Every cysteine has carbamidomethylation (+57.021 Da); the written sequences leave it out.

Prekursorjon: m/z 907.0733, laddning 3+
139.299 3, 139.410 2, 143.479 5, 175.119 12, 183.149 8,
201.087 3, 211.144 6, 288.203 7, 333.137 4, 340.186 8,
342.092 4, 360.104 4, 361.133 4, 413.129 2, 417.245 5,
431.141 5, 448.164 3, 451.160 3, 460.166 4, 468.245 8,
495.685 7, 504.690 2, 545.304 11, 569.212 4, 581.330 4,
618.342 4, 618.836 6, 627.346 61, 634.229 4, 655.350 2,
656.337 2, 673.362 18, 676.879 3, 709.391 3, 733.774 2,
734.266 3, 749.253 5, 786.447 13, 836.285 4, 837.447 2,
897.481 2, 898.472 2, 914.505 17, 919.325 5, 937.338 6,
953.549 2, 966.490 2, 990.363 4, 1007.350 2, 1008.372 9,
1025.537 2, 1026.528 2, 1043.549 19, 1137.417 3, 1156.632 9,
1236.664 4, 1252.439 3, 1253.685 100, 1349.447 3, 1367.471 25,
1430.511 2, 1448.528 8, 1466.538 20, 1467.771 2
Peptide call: (+43.01)-MWSGEDSTAEDDVPLEQIQQEIR, moderate, 65%
Peak assignments: 175.12 (y1), 183.15 (internal-PL-CO), 201.09 (internal-AE), 211.14 (internal-PL), 288.20 (y2), 333.14 (a2), 340.19 (internal-PLE), 342.09 (internal-EDD-H2O), 360.10 (internal-EDD), 361.13 (b2), 417.25 (y3), 431.14 (internal-AEDD), 448.16 (b3), 468.25 (internal-PLEQ), 545.30 (y4), 581.33 (internal-PLEQI), 618.34 (y10-H2O++), 618.84 (y10-NH3++), 627.35 (y10++), 634.23 (b5), 655.35 (y5-H2O), 656.34 (y5-NH3), 673.36 (y5), 676.88 (y11++), 709.39 (internal-PLEQIQ), 749.25 (b6), 786.45 (y6), 836.29 (b7), 897.48 (y7-NH3), 914.51 (y7), 919.33 (b8-H2O), 937.34 (b8), 990.36 (b9-H2O), 1008.37 (b9), 1025.54 (y8-H2O), 1026.53 (y8-NH3), 1043.55 (y8), 1137.42 (b10), 1156.63 (y9), 1236.66 (y10-NH3), 1252.44 (b11), 1253.69 (y10), 1349.45 (b12-H2O), 1367.47 (b12), 1448.53 (b13-H2O), 1466.54 (b13), 1467.77 (y12)

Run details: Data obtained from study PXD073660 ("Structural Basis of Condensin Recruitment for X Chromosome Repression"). The sample originates from Caenorhabditis elegans. Experimental condition: treatment: BS3 cross-linking; dose: 0.5 mM BS3; extract: in-gel trypsin digest of cross-linked bands. The proteins had been digested by trypsin. Acquisition instrument: Orbitrap Ascend.